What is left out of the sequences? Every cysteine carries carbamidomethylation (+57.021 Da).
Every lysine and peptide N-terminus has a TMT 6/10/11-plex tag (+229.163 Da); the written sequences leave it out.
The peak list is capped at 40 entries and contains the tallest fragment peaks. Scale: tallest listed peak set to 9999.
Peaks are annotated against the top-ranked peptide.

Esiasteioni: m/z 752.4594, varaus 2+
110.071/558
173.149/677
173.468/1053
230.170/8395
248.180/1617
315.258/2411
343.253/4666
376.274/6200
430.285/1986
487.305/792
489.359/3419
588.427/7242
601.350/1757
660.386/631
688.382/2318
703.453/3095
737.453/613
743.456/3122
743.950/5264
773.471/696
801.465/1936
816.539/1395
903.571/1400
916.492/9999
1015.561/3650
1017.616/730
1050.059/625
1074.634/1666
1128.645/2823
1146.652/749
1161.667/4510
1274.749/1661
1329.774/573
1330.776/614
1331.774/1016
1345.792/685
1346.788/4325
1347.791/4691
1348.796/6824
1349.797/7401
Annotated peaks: b7 at 916.492, tag ion at 230.170, y3 at 588.427, y1 at 376.274, parent-NH3++ at 743.950, b1 at 343.253, y9 at 1161.667, b8 at 1015.561, y2 at 489.359, parent-H2O++ at 743.456, y4 at 703.453, b9 at 1128.645, a1 at 315.258, b5 at 688.382, b2 at 430.285, b6 at 801.465, b4 at 601.350, y8 at 1074.634, y6 at 903.571, y5 at 816.539, b3 at 487.305, y7 at 1017.616, a6 at 773.471, a5 at 660.386
Rank 1: LSGNSIDVLK - firm, 99%
Calculated monoisotopic mass: 1502.9074 Da | Precursor error: -2.1 ppm | Explained intensity: 70% | From protein: Putative lipid-binding protein (CTHT_0056130, G0SC68) | Location: 1042-1051 | Organism: Chaetomium thermophilum | Precursor neutral mass: 1502.904 Da

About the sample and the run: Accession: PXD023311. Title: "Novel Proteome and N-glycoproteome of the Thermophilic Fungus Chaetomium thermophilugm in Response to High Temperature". The biological material was derived from Thermochaetoides thermophila. The peptides result from digestion with trypsin. The fragmentation method was HCD, and the measurements were made on Q Exactive Plus.